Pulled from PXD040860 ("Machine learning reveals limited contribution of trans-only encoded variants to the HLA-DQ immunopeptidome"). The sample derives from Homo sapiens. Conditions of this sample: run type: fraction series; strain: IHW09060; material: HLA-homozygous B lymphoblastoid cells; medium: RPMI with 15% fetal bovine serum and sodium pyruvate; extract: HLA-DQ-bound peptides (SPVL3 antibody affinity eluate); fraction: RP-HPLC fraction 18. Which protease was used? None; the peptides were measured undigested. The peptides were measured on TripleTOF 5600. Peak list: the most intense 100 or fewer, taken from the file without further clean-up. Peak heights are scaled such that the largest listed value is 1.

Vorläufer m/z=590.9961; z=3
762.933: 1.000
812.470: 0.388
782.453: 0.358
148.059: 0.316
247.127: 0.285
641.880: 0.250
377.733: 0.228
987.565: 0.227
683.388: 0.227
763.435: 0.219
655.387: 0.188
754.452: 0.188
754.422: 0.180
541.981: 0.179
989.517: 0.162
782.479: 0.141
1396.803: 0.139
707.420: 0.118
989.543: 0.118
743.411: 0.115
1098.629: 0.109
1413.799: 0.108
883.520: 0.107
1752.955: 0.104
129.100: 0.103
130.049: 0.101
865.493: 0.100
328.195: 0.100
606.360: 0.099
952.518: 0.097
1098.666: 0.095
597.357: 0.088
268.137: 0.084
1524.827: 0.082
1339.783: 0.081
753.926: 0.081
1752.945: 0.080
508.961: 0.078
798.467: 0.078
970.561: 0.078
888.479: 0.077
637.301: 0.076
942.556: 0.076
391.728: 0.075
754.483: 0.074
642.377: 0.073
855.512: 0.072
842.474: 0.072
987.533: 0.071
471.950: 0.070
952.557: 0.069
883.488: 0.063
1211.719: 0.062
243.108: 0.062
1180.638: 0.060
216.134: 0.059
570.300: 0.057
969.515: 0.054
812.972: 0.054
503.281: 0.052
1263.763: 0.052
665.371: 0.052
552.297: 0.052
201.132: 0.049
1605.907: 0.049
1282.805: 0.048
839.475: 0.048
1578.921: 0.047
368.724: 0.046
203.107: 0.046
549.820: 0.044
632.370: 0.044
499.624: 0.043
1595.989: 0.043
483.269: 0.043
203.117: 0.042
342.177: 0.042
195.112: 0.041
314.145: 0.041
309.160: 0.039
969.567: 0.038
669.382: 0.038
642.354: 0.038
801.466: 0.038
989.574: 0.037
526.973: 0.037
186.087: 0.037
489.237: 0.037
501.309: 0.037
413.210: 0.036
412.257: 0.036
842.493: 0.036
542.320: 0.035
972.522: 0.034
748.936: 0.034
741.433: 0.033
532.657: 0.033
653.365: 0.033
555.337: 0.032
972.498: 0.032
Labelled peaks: y1 +E = 148.059, y2 +V = 247.127, y5 +GGQ = 489.237, y8 +KLA = 801.466, y9 +S = 888.479, y10 +T = 989.517, b2 +[Gln->pyro-Glu]-QR = 268.137, b4 +KS = 483.269, b5 +S = 570.300, b6 +L = 683.388, b7 +V = 782.453, b7^2 = 391.728, b8 +T = 883.488, b9 +S = 970.561, b10 +K = 1098.629, b10^2 = 549.820, b11 +L = 1211.719, b11^2 = 606.360, b12^2 +A = 641.880, b13 +G = 1339.783, b14 +G = 1396.803, b15 +Q = 1524.827, b15^2 = 762.933, b16^2 +V = 812.470, y1-18 = 130.049, y10-17 = 972.498, y15-18^2 = 743.411, b5-18 = 552.297, b6-18 = 665.371, b8-18 = 865.493, b9-18 = 952.518, b11-18^2 = 597.357, b15-18^2 = 753.926, b15-17^2 = 754.422, b16-18 = 1605.907, a6 = 655.387, a7 = 754.452, a8 = 855.512, int. GQ = 186.087, int. KS = 216.134, int. GGQ = 243.108, int. AGGQ = 314.145, int. GGQV = 342.177, b12^2 isotope = 642.377, b15^2 isotope = 763.435, b16^2 isotope = 812.972
Proposed peptide: [Gln->pyro-Glu]-QRKSSLVTSKLAGGQVE
Conf.: 99%
PTMs: cyclisation to pyroglutamate on the N-terminus
Elemental formula: C75H131N23O26
Calculated monoisotopic mass: 1769.9636 Da
Precursor mass error: +1.6 ppm
Protein's organism: Homo sapiens